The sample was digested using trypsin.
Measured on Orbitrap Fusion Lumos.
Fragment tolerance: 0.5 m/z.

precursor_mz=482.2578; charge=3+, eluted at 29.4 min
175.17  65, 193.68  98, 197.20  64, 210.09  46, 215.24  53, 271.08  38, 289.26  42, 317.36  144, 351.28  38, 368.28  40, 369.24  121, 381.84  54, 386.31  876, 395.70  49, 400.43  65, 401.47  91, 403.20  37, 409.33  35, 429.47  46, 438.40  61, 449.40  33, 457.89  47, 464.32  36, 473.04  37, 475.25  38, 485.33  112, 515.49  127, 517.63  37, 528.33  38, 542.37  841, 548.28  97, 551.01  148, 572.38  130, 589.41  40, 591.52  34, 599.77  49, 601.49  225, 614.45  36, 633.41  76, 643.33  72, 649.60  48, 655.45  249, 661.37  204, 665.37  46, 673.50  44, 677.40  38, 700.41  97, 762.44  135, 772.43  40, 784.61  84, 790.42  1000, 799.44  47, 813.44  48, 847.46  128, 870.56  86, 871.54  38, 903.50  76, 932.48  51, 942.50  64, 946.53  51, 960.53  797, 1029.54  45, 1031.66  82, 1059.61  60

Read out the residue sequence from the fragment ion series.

Neutral precursor mass: 1443.752 Da, from m/z 482.2578 at charge 3+.

y-ion series, C-terminus onward, starting at 19.018 (water plus a proton):
y1 175.17: +156.15 = R
y2 289.26: +114.09 = N
y3 386.31: +97.05 = P
y4 485.33: +99.02 = V
y5 542.37: +57.04 = G
y6 655.45: +113.08 = L/I
y7 784.61: +129.16 = E
Whole peptide (MH+) minus the last y ion: 660.15 = an unassigned stretch

b ladder (N-terminus first), start = proton (1.007):
b ion 548.28: +547.27 = an unassigned stretch
b ion 661.37: +113.09 = L/I
b ion 790.42: +129.05 = E
b ion 903.50: +113.08 = L/I
b ion 960.53: +57.03 = G
b ion 1059.61: +99.08 = V
Whole peptide (MH+, less water) minus the last b ion: 367.14 = an unassigned stretch

Combined: [547.27 Da]LELGVPNR. These steps give only the mass of each gap. Any L could be I.

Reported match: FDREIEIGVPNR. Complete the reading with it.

547.27 = FDRE (calculated 547.239)
Calculated mass 1443.747 Da; observed 1443.752 Da.

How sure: near certain
Peak assignments: 790.42: b_6, 386.31: y_3, 542.37: y_5, 960.53: b_8, 655.45: y_6, 661.37: b_5, 762.44: a_6, 369.24: y_3-NH3, 485.33: y_4, 193.68: y_3^2+, 548.28: b_4, 784.61: y_7, 633.41: a_5, 903.50: b_7, 643.33: b_5-H2O, 175.17: y_1, 942.50: b_8-H2O, 1059.61: b_9, 395.70: b_6^2+, 649.60: y_11^2+, 289.26: y_2, 368.28: y_3-H2O, 772.43: b_6-H2O, 449.40: y_8^2+